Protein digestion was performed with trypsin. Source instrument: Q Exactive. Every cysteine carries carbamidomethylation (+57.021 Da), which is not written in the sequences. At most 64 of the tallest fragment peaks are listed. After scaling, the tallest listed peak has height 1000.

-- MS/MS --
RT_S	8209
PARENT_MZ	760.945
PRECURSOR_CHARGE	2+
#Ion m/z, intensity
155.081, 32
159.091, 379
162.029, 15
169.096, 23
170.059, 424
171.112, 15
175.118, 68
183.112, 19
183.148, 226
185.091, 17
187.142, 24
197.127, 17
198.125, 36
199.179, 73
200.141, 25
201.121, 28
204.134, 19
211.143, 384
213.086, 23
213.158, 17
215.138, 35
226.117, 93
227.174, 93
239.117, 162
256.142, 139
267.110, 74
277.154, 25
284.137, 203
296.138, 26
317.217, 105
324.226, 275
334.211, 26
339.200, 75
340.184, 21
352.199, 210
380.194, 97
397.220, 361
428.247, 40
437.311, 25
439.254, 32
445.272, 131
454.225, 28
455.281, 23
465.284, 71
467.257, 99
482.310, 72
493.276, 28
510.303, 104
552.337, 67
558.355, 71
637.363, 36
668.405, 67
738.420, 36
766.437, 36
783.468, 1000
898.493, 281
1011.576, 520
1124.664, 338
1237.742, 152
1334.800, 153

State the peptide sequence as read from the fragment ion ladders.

Neutral precursor mass: 1519.875 Da, from m/z 760.945 at charge 2+.

The y ions, taken from the C-terminus, build up from water plus a proton (19.018):
y? 317.217: +298.199 = a gap, not read here
y? 445.272: +128.055 = Q
y? 558.355: +113.083 = L/I
y? 783.468: +225.113 = a gap (could be P + Q, in either order)
y? 898.493: +115.025 = D
y? 1011.576: +113.083 = L/I
y? 1124.664: +113.088 = L/I
y? 1237.742: +113.078 = L/I
y? 1334.800: +97.058 = P
MH+ minus the last y ion: 186.08 = W

b series from the N-terminal end, starting value H+ (1.007):
b2 284.137: +283.130 = a gap (could be P + W, in either order)
b3 397.220: +113.083 = L/I
b4 510.303: +113.083 = L/I
b6 738.420: +228.117 = a gap (could be D + L/I, or E + V, in either order)

Sequence with mass gaps: WPLLLD[225.113]LQ[298.199]. L stands for leucine or isoleucine, which have the same mass.

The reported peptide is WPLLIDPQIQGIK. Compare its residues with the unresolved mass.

PQ weighs 225.111, for the gap of 225.113.
GIK weighs 298.200, for the gap of 298.199.
Peptide mass: 1519.876 Da (calculated).

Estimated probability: 99%
Peaks accounted for: 317.217 is y3, 445.272 is y4, 558.355 is y5, 783.468 is y7, 898.493 is y8, 1011.576 is y9, 1124.664 is y10, 1237.742 is y11, 1334.800 is y12, 284.137 is b2, 397.220 is b3, 510.303 is b4, 738.420 is b6, 428.247 is y4-NH3, 766.437 is y7-NH3, 256.142 is a2, 482.310 is a4, 171.112 is int(GI), 183.148 is int(PL-CO), 185.091 is int(DP-CO), 199.179 is int(LL-CO), 211.143 is int(PL), 213.086 is int(DP), 226.117 is int(PQ), 227.174 is int(LL), 324.226 is int(PLL), 339.200 is int(PQI), 437.311 is int(PLLI), 439.254 is int(LIDP), 454.225 is int(IDPQ), 455.281 is int(LLID), 467.257 is int(PQIQ), 552.337 is int(PLLID), 637.363 is int(PQIQGI), 159.091 is Imm-W